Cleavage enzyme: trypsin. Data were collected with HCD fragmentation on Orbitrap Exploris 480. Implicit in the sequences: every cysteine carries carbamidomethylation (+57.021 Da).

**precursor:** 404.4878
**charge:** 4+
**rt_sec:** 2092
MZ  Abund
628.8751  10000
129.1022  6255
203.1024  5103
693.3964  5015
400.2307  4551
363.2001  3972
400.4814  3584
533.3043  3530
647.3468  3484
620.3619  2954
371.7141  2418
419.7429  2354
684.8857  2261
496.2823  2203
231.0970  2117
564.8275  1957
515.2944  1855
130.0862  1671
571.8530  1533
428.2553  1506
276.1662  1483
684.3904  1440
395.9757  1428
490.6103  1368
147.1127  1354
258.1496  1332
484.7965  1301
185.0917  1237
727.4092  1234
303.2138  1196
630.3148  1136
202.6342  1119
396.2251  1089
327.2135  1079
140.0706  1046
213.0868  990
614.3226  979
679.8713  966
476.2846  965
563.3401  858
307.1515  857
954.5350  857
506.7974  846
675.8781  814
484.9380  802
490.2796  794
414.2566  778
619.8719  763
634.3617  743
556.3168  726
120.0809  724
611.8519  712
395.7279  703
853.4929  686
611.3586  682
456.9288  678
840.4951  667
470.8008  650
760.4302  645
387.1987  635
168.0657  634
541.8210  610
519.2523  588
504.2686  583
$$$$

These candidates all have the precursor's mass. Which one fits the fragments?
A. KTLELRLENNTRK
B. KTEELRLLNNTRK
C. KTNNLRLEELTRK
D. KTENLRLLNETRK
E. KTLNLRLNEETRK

Candidate D. The counts of b and y ions that match are 6 for A, 7 for B, 8 for C, 15 for D and 8 for E.

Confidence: secure
Assignments:
y1-H2O: 129.10
y1-NH3: 130.09
y1: 147.11
y3^2+: 202.63
int. TE-CO: 203.10
int. TE-H2O: 213.09
int. TE: 231.10
y4-H2O^2+: 258.15
y2: 303.21
b6-NH3^2+: 363.20
b6^2+: 371.71
int. ETR: 387.20
precursor-NH3^4+: 400.23
precursor-NH3^4+ isotope: 400.48
b7-NH3^2+: 419.74
b7^2+: 428.26
b8-NH3^2+: 476.28
b8^2+: 484.80
b12^3+: 490.28
b12^3+ isotope: 490.61
y12^3+: 496.28
y8-NH3^2+: 506.80
y4-H2O: 515.29
y4: 533.30
b9^2+: 541.82
y9-NH3^2+: 563.34
y9^2+: 571.85
y10-H2O^2+: 619.87
y10-NH3^2+: 620.36
y10^2+: 628.88
y5-NH3: 630.31
y5: 647.35
y11-H2O^2+: 684.39
y11-NH3^2+: 684.89
y11^2+: 693.40
y6: 760.43